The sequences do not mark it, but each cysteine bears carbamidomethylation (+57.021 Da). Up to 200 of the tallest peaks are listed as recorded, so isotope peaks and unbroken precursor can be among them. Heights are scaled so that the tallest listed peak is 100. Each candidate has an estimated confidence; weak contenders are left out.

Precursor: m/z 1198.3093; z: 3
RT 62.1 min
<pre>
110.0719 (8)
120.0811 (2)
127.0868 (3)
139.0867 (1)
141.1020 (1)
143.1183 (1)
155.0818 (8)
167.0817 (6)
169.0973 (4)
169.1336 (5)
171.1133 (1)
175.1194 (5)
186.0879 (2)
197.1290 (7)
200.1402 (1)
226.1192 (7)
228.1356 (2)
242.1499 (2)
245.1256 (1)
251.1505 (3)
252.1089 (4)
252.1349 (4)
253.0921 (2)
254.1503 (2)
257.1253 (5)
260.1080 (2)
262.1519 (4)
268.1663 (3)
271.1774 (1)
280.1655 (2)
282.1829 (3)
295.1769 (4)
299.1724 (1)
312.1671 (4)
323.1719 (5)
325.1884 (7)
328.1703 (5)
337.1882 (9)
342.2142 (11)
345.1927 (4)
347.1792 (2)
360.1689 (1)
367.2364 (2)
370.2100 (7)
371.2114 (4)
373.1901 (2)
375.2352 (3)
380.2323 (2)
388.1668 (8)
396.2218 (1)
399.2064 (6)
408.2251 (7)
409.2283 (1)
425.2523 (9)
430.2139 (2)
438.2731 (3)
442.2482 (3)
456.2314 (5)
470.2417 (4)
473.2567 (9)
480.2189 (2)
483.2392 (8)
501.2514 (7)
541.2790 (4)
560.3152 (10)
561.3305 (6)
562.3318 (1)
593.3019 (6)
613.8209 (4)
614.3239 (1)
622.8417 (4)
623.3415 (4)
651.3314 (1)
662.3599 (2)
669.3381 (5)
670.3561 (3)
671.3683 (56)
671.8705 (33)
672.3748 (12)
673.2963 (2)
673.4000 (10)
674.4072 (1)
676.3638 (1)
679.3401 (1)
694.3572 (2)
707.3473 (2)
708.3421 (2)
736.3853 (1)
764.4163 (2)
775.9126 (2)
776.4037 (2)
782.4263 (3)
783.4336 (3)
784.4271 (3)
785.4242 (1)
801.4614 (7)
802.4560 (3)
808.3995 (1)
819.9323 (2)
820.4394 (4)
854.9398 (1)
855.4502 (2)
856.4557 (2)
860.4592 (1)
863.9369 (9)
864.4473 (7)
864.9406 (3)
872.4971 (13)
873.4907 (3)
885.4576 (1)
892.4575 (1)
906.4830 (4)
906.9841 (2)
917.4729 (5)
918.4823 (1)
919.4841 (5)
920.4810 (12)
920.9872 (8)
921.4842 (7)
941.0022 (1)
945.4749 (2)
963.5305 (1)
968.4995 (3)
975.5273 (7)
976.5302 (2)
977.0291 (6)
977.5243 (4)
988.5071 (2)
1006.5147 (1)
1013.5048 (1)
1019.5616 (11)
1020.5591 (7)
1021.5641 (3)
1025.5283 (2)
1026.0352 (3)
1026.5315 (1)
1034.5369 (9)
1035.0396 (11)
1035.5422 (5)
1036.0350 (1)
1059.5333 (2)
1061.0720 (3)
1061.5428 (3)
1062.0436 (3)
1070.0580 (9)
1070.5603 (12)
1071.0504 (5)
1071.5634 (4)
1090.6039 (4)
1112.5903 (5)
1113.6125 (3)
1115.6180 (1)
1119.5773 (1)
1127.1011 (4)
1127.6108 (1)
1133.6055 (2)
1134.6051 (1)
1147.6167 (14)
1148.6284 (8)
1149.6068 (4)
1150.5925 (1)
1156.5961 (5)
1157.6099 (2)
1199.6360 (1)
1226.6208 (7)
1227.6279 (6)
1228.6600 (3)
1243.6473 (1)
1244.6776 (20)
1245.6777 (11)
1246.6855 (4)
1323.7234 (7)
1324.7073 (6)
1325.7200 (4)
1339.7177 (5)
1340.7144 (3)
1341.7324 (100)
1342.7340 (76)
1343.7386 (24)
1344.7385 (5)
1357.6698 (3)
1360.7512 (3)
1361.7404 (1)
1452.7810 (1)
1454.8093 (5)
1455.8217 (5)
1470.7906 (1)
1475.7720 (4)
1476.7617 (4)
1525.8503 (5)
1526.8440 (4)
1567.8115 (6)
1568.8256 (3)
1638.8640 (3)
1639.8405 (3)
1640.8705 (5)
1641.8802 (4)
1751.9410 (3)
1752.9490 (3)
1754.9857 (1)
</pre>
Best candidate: AGIGAMPALHTLNLDHNLIDALPPGAFAQLGQLSR 99%
PTMs: none; Chemical formula: C160H258N46O46S; Calculated monoisotopic mass: 3591.8984 Da; Precursor mass error: +2.1 ppm; Share of listed intensity explained: 70%; Species: Homo sapiens; Measured neutral mass: 3591.906 Da
Assigned peaks:
* 175.1194 = y1
* 262.1519 = y2
* 375.2352 = y3
* 560.3152 = y5
* 673.4000 = y6
* 801.4614 = y7
* 872.4971 = y8
* 1019.5616 = y9
* 1090.6039 = y10
* 1147.6167 = y11
* 1244.6776 = y12
* 622.8417 = y12^2+
* 1341.7324 = y13
* 671.3683 = y13^2+
* 1454.8093 = y14
* 1525.8503 = y15
* 1640.8705 = y16
* 242.1499 = b3
* 299.1724 = b4
* 370.2100 = b5
* 501.2514 = b6
* 669.3381 = b8
* 782.4263 = b9
* 919.4841 = b10
* 1133.6055 = b12
* 1360.7512 = b14
* 1475.7720 = b15
* 863.9369 = b17^2+
* 920.4810 = b18^2+
* 977.0291 = b19^2+
* 1034.5369 = b20^2+
* 1070.0580 = b21^2+
* 245.1256 = y2-17
* 784.4271 = y7-17
* 1323.7234 = y13-18
* 1324.7073 = y13-17
* 662.3599 = y13-18^2+
* 1638.8640 = y31-18^2+
* 483.2392 = b6-18
* 651.3314 = b8-18
* 764.4163 = b9-18
* 854.9398 = b17-18^2+
* 1025.5283 = b20-18^2+
* 1026.0352 = b20-17^2+
* 1061.5428 = b21-17^2+
* 1243.6473 = b25-17^2+
* 271.1774 = a4
* 342.2142 = a5
* 473.2567 = a6
* 127.0868 = internal-PG-28
* 141.1020 = internal-PA-28
* 143.1183 = internal-GI-28
* 155.0818 = internal-PG
* 169.0973 = internal-PA
* 171.1133 = internal-GI
* 186.0879 = internal-GQ
* 200.1402 = internal-LN-28
* 226.1192 = internal-PGA
* 228.1356 = internal-LN
* 251.1505 = internal-LH
* 252.1089 = internal-HN
* 252.1349 = internal-PPG
* 253.0921 = internal-DH
* 260.1080 = internal-GAM
* 282.1829 = internal-PAL
* 323.1719 = internal-PPGA
* 373.1901 = internal-IGAM
* 470.2417 = internal-PPGAF
* 480.2189 = internal-NLDH
* 541.2790 = internal-PPGAFA
* 110.0719 = Imm-H
* 120.0811 = Imm-F
* 623.3415 = y12^2+ M+1
* 671.8705 = y13^2+ M+1
* 672.3748 = y13^2+ M+2
* 674.4072 = y6 M+1
* 785.4242 = y7-17 M+1
* 920.9872 = b18^2+ M+1
* 921.4842 = b18^2+ M+2
* 977.5243 = b19^2+ M+1
* 1020.5591 = y9 M+1
* 1021.5641 = y9 M+2
* 1026.5315 = b20-17^2+ M+1
* 1035.0396 = b20^2+ M+1
* 1035.5422 = b20^2+ M+2
* 1036.0350 = b20^2+ M+3
* 1062.0436 = b21-17^2+ M+1
* 1070.5603 = b21^2+ M+1
* 1134.6051 = b12 M+1
* 1148.6284 = y11 M+1
* 1245.6777 = y12 M+1
* 1246.6855 = y12 M+2
* 1325.7200 = y13-17 M+1
* 1342.7340 = y13 M+1
* 1343.7386 = y13 M+2
* 1344.7385 = y13 M+3
* 1455.8217 = y14 M+1
* 1526.8440 = y15 M+1
* 1641.8802 = y16 M+1

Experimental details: Origin (species): Homo sapiens. Fragmentation method: HCD.